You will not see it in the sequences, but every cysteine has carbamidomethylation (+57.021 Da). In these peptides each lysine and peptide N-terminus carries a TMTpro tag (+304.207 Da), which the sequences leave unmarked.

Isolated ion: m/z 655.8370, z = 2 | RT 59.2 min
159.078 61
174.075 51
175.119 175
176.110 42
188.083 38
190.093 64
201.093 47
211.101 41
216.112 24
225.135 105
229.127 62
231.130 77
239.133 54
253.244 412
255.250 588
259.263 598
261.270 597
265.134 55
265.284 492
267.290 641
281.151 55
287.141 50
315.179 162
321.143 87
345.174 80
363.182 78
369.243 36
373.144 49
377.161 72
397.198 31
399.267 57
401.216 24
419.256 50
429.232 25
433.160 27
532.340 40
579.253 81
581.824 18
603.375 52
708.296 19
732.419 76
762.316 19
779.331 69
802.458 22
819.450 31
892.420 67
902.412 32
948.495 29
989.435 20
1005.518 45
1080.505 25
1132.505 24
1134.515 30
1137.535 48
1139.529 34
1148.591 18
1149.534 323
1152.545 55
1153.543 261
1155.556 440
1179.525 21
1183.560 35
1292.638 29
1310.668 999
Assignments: [(1310.668, "precursor"), (175.119, "y(1)"), (579.253, "y(5)"), (363.182, "y(3)"), (732.419, "b(4)"), (779.331, "y(7)"), (892.420, "y(8)"), (603.375, "b(3)"), (419.256, "b(1)"), (1005.518, "b(7)"), (532.340, "b(2)"), (819.450, "b(5)"), (948.495, "b(6)"), (708.296, "y(6)"), (762.316, "y(7)-NH3")]
ID: NLAESEGMR
Probability correct: 90%
Mods: only the fixed ones
Theoretical neutral mass: 1309.6621 Da
Error: -2.0 ppm
Intensity explained: 23%
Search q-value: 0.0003
Protein: Xaa-Pro aminopeptidase 1 (Xpnpep1, A0A8C2MYB7)

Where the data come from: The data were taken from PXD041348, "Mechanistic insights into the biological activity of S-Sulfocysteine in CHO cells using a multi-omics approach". The analysed material came from Cricetulus griseus. The sample: run type: fraction series; strain: CHO-K1 GS; material: cells; extract: tryptic peptides, high pH reversed-phase fraction; fraction: fraction 1. The digesting enzyme was trypsin. The peptides were measured on timsTOF Pro.